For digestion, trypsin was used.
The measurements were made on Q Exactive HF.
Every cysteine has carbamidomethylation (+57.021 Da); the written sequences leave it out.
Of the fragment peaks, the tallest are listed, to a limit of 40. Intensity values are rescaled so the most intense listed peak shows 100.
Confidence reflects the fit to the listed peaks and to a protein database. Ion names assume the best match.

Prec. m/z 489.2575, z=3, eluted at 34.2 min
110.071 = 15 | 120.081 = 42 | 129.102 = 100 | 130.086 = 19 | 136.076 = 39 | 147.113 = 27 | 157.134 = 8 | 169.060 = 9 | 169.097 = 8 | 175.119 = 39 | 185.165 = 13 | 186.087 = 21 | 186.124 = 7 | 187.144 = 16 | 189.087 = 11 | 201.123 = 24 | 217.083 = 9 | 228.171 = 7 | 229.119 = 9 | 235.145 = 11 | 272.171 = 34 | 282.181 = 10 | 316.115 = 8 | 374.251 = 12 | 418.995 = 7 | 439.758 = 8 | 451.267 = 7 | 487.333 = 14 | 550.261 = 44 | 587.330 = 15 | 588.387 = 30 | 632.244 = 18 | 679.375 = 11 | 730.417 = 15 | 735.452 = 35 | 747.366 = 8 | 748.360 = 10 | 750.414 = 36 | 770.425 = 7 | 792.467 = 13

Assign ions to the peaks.
120.081 [immonium F], 175.119 [y1], 374.251 [y3], 487.333 [y4], 587.330 [y10-NH3²⁺], 588.387 [y5], 632.244 [b5], 735.452 [y6]

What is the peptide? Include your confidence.
M[+15.9949]QQNNVFTIAKR
Conf.: 99%
Also possible: n/a

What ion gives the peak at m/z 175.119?
The peak at m/z 175.119 belongs to y1, i.e. the last residue (R), charge 1+.